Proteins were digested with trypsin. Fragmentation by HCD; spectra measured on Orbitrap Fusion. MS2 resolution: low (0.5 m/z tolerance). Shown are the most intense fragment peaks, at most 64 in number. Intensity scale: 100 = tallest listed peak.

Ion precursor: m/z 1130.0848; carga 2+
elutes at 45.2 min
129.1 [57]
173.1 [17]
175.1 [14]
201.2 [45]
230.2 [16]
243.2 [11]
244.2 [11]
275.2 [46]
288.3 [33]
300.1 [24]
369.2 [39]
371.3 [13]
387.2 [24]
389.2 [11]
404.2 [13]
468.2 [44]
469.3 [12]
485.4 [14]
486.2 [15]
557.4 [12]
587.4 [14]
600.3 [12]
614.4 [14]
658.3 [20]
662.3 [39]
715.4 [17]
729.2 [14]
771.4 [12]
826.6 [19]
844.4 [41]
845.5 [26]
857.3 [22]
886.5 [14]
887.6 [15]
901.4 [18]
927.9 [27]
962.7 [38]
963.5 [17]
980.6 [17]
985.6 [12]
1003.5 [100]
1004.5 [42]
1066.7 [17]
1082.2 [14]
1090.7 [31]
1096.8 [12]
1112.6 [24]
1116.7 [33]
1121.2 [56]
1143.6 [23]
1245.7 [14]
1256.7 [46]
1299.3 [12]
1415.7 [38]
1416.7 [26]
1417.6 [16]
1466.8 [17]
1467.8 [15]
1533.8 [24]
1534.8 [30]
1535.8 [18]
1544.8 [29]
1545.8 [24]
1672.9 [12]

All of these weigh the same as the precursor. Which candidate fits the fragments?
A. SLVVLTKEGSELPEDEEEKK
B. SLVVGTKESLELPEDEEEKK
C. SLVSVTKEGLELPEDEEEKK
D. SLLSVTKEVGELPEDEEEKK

Choice C (SLVSVTKEGLELPEDEEEKK). Matched b and y ion counts: 12 for A, 13 for B, 21 for C and 10 for D.

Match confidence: almost certain
Explained peaks:
y_8	1003.5
y_1-H2O	129.1
p-H2O^2	1121.2
b_12	1256.7
y_2	275.2
b_2	201.2
b_5-H2O	468.2
y_8+i	1004.5
b_8	844.4
y_5	662.3
b_4-H2O	369.2
y_12	1415.7
y_9	1116.7
y_13	1544.8
y_12+i	1416.7
b_8+i	845.5
b_4	387.2
y_13+i	1545.8
b_3	300.1
b_11	1143.6
b_8-H2O	826.6
b_9	901.4
b_7	715.4
a_2	173.1
y_17^2	980.6
y_15^2	887.6
b_5	486.2
y_10	1245.7
y_10-H2O^2	614.4
b_6	587.4
y_3	404.2
y_14	1672.9
b_5-H2O+i	469.3